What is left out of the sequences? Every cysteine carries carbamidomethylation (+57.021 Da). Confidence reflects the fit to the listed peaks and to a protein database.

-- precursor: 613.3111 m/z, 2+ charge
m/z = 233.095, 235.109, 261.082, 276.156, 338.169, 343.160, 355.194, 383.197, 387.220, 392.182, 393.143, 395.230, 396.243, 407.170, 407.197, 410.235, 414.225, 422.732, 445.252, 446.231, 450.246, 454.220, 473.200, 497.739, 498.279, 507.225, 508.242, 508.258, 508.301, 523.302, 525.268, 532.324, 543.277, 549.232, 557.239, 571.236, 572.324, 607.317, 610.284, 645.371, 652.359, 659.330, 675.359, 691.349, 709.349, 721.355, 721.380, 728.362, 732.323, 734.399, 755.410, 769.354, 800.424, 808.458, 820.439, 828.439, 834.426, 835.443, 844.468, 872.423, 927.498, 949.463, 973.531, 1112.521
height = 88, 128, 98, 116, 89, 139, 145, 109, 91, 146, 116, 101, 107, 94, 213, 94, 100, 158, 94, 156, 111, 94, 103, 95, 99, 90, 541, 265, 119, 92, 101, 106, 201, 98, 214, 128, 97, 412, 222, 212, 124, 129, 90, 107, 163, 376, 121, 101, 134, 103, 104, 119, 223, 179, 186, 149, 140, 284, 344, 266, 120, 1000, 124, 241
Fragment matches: 276.16 (y2) | 407.20 (y3) | 508.24 (y4) | 607.32 (y5) | 721.36 (y6) | 834.43 (y7) | 949.46 (y8) | 1112.52 (y9) | 392.18 (b3) | 343.16 (int DLN)
Top hit: IYDLNVTMEK
ID confidence: 99%
Also possible: -
Calculated mass: 1224.6060 Da
Error: +1.3 ppm
Backbone bonds with an ion: 8 of 9
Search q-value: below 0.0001
Source protein: Protein transport protein use1 (use1, O13785)
Protein's organism: Schizosaccharomyces pombe
Precursor neutral mass: 1224.608 Da
Order not shown by the fragments: E9-K10

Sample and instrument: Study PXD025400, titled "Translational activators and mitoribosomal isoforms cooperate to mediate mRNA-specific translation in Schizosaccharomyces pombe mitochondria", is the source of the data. Source species: Schizosaccharomyces pombe 927. Digested with trypsin. Analysis was carried out on timsTOF Pro.